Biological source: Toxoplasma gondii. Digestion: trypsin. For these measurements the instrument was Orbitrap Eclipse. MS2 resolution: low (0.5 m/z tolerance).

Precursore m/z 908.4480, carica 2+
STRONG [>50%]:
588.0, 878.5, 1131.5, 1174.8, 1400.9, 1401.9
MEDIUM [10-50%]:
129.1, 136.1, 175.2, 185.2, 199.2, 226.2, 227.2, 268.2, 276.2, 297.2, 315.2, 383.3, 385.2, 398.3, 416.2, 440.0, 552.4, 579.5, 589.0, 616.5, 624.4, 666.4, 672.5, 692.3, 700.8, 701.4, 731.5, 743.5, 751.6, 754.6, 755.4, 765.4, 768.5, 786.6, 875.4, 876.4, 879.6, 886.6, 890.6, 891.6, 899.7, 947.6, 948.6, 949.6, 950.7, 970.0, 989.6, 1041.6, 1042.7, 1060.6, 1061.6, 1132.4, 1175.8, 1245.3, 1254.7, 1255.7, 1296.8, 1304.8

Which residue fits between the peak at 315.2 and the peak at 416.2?
Measured gap 101.0 versus residue mass 101.0: a match to threonine (T).

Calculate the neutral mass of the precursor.
Taking the proton mass 1.00728 off the m/z and then multiplying by 2 gives 1814.881 Da.

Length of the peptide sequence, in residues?
Residues: 16.

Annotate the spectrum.
175.2 → y(1)
276.2 → y(2)
297.2 → b(3)-H2O
315.2 → b(3)
398.3 → b(4)-H2O
416.2 → b(4)
588.0 → y(10)++
616.5 → y(5)
624.4 → b(6)-H2O
731.5 → y(6)
751.6 → y(13)++
878.5 → y(7)
879.6 → y(7) 13C
899.7 → parent-H2O++
949.6 → y(8)
950.7 → y(8) 13C
1060.6 → y(9)-NH3
1061.6 → y(9)-NH3 13C
1174.8 → y(10)
1175.8 → y(10) 13C
1400.9 → y(12)
1401.9 → y(12) 13C

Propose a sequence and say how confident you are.
EGQTPEPQAFDNLITR
Certainty: 0.99

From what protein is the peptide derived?
Uncharacterized protein (TGME49_227000, S8F125), residues 1023 to 1038.

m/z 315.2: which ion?
Assignment for m/z 315.2: b(3), i.e. the first 3 residues (EGQ), charge 1+.